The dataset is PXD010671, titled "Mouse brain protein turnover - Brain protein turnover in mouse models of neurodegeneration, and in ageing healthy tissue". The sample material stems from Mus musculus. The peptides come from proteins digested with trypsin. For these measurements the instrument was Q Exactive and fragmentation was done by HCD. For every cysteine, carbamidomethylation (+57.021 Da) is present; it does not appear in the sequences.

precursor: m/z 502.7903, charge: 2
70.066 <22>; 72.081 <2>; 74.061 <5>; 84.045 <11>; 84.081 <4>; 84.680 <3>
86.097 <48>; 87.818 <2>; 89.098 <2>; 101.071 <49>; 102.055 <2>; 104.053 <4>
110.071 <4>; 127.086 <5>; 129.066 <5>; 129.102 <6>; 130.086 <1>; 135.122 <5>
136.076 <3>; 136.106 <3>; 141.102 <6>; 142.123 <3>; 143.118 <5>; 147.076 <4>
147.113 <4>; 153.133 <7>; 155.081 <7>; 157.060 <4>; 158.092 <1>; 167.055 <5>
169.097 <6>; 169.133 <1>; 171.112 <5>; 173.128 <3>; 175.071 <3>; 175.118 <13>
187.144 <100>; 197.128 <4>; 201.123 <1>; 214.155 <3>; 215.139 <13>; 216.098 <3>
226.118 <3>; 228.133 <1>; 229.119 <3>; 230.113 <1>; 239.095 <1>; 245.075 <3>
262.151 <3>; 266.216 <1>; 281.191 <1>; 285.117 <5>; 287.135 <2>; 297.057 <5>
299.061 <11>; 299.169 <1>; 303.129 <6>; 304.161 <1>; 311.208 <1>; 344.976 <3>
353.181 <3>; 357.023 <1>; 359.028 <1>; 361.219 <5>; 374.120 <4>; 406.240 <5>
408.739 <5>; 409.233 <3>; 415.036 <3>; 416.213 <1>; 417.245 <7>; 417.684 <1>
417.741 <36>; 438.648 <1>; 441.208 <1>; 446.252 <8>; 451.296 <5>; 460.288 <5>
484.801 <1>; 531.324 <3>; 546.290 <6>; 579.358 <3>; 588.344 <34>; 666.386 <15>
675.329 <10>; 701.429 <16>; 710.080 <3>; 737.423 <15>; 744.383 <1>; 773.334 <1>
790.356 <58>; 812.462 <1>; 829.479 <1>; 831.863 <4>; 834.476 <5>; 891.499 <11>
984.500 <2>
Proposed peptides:
1) IGPASQGLQK[Label:13C(6)], 99%
Mods: a heavy SILAC label on K10 | Matched intensity: 36% | Bond coverage: 8 of 9 | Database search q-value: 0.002 | Protein's organism: Mus musculus | Order not shown by the fragments: G7-L8
Peak identities: 153.13 (y1) | 281.19 (y2) | 451.30 (y4) | 579.36 (y5) | 666.39 (y6) | 737.42 (y7) | 834.48 (y8) | 417.74 (y8(2+)) | 891.50 (y9) | 446.25 (y9(2+)) | 171.11 (b2) | 135.12 (y1-H2O) | 136.11 (y1-NH3) | 408.74 (y8-H2O(2+)) | 143.12 (a2) | 226.12 (int GPA) | 287.14 (int ASQ) | 299.17 (int QGL) | 441.21 (int PASQG) | 70.07 (immonium P) | 84.05 (immonium Q-NH3) | 86.10 (immonium L/I) | 101.07 (immonium Q)